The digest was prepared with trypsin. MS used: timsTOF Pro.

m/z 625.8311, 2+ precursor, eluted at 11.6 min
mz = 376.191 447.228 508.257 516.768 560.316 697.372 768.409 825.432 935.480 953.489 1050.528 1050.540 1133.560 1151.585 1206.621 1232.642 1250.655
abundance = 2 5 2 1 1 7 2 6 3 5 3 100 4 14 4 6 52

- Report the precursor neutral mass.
  A neutral mass of 1249.648 Da follows from (m/z − 1.00728) × 2.

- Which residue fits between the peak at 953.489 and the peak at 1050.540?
  The gap is 97.051, which matches proline (P), residue mass 97.053.

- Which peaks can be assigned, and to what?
  376.191 = y4, 447.228 = y5 +A, 560.316 = y6 +L, 697.372 = y7 +H, 768.409 = y8 +A, 825.432 = y9 +G, 953.489 = y10 +Q, 1050.540 = y11 +P, 1151.585 = y12 +T, 935.480 = y10-H2O, 516.768 = y11-H2O 2+, 1250.655 = precursor

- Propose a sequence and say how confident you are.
  * VTPQGAHLASGGR, 99%